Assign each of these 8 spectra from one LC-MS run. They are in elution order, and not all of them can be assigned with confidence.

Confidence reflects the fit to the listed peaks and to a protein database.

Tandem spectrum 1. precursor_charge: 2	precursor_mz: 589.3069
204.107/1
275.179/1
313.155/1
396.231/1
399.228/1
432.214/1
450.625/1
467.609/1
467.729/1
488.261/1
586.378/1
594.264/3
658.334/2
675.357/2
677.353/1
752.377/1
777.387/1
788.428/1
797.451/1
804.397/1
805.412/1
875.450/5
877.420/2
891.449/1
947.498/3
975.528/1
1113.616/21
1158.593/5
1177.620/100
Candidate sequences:
1. TTVAEGQAIMR with an M+1 precursor, 0.85
Calculated monoisotopic mass: 1175.5969 Da; Residues the ladder does not order: T1-V3, G6-R11
Peak labels: 658.33 y6-NH3 | 675.36 y6 | 804.40 y7 | 875.45 y8

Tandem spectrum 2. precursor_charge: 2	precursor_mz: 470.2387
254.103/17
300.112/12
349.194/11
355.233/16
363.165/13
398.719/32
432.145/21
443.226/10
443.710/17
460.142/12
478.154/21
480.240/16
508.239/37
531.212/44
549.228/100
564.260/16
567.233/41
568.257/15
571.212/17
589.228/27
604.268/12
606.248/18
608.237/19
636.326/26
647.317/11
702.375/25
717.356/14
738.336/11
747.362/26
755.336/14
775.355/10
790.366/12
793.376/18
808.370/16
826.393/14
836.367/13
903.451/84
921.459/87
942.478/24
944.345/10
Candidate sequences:
1. LALGEGVEK plus an aluminium ion in place of three protons (+23.958 Da), site not determined, 0.90
Peak labels: 355.23 b4 | 480.24 a5 | 508.24 b5 | 567.23 y5-H2O | 738.34 y7-NH3 | 775.36 b8-H2O | 793.38 b8 | 808.37 y8-H2O | 826.39 y8

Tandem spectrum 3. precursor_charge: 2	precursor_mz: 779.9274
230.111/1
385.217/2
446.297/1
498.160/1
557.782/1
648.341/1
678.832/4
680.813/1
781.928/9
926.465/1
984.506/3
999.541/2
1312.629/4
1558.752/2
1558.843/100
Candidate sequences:
1. RVEGTGVLGDEVTVK, 0.60
Peak labels: 385.22 b3 | 446.30 y4 | 648.34 b13-H2O++ | 984.51 b10 | 999.54 y10-NH3 | 1558.84 precursor

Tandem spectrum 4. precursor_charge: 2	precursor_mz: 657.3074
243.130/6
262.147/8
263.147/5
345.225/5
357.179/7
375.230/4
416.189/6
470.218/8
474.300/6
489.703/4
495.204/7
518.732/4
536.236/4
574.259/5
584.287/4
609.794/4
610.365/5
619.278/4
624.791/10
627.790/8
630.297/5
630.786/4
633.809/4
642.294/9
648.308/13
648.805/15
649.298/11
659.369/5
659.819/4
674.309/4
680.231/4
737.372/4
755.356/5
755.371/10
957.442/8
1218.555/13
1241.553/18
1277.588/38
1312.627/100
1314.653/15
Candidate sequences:
1. LENAMGEAVISR, carrying an aluminium ion in place of three protons (+23.958 Da) at an undetermined site, 0.90
Peak labels: 243.13 b2 | 262.15 y2 | 357.18 b3 | 375.23 y3 | 470.22 y9-H2O++ | 474.30 y4 | 536.24 y10++ | 648.31 precursor-H2O++ | 648.81 precursor-NH3++ | 755.36 y7 | 957.44 y9

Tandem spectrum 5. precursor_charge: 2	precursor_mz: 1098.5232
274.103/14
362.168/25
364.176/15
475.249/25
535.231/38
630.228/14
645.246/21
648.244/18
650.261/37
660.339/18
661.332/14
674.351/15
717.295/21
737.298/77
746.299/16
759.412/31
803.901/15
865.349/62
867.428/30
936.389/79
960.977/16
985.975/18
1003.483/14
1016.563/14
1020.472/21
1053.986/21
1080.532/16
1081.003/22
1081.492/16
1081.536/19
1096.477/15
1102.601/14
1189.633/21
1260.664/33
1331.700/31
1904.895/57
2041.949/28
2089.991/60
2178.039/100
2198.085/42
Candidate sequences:
1. DFVIANVK[+57.0215]ASSAAQSDAGDTTA, 0.70
Peak labels: 274.10 int SDA | 362.17 b3 | 475.25 b4 | 535.23 y6 | 650.26 y7 | 660.34 b6 | 737.30 y8 | 759.41 b7 | 865.35 y9 | 936.39 y10 | 1003.48 b20++ | 1053.99 b21++ | 1102.60 b10 | 1189.63 b11 | 1260.66 b12 | 1331.70 b13 | 1904.90 b19 | 2089.99 b21-NH3

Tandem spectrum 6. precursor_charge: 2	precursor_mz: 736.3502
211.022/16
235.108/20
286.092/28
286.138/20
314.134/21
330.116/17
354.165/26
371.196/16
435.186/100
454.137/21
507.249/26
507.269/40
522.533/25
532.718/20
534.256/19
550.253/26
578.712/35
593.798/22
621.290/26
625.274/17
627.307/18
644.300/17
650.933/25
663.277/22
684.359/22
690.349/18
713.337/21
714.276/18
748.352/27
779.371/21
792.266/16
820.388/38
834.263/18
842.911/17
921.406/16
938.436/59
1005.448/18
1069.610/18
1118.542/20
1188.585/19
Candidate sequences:
1. AEYAVSPDTAIYAT, 0.75
Peak labels: 314.13 int PDT | 354.17 y3 | 435.19 b4 | 534.26 b5 | 621.29 b6 | 938.44 y9 | 1005.45 b10 | 1118.54 b11

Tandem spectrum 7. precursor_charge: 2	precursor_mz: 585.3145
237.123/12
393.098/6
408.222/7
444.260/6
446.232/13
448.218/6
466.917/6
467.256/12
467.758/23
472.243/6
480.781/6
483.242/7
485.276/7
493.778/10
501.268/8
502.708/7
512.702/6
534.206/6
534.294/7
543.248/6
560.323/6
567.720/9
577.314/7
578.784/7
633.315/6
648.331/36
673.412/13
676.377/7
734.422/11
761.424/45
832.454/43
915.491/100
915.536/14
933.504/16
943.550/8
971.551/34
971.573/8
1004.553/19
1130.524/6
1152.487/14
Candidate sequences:
1. KGPTTYLATAF, 0.99
Calculated monoisotopic mass: 1168.6128 Da; Cleavage: one end was not made by the enzyme; Residues the ladder does not order: K1-T5
Peak labels: 237.12 y2 | 408.22 b8-NH3++ | 467.26 b9++ | 485.28 b5 | 493.78 b10-H2O++ | 648.33 b6 | 761.42 b7 | 832.45 b8 | 915.49 b9-H2O | 933.50 b9 | 1004.55 b10

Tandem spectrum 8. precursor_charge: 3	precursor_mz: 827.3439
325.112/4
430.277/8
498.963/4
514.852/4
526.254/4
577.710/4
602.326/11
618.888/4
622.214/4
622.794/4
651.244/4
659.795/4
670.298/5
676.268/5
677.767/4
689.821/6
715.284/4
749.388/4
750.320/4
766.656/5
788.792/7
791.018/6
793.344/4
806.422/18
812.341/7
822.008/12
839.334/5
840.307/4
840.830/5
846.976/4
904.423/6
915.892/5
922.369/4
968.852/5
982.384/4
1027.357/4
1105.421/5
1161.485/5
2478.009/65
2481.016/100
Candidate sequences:
1. GTLEGC[+57.0215]SVVSESPADM[+15.9949]GFGDAAIR, carrying a calcium ion in place of two protons (+37.947 Da) at an undetermined site, 0.40
Peak labels: 430.28 y4 | 602.33 y6 | 749.39 y7 | 806.42 y8 | 1161.49 y22++

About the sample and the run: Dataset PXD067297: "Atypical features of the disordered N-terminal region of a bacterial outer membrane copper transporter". The biological source of the sample is Caulobacter vibrioides NA1000. The sample: strain: NA1000; medium: PYE. The peptides come from proteins digested with trypsin. Measurements were performed with timsTOF Pro as the instrument.